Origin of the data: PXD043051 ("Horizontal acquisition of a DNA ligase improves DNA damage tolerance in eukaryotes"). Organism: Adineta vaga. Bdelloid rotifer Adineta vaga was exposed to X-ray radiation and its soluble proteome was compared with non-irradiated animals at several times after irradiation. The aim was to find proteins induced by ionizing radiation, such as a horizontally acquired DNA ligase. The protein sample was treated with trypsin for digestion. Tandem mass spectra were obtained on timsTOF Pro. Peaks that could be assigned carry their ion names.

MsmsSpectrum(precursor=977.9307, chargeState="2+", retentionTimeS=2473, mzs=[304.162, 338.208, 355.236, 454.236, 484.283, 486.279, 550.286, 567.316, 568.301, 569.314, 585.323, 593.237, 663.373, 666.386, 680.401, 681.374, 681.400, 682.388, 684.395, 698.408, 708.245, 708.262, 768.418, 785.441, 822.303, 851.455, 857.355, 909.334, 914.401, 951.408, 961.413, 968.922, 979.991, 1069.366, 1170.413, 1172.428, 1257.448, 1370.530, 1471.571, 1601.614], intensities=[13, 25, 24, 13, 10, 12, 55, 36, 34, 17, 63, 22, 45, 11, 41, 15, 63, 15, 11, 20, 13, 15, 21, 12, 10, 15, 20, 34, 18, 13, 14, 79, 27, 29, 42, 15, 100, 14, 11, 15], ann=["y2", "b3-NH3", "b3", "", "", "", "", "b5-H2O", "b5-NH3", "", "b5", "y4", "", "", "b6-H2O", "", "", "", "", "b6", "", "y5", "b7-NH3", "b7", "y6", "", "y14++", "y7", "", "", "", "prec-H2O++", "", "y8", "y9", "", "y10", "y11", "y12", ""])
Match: QLLETISTC[Carbamidomethyl]SNDC[Carbamidomethyl]EER 95%
Modified residues: carbamidomethylation on C9 and carbamidomethylation on C13; Chemical formula: C76H127N23O33S2; Precursor error: +3.1 ppm; Explained intensity: 63%; Backbone bonds with an ion: 12 of 15; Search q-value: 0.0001; Order taken from the database: Q1-L2, C13-E14, E15-R16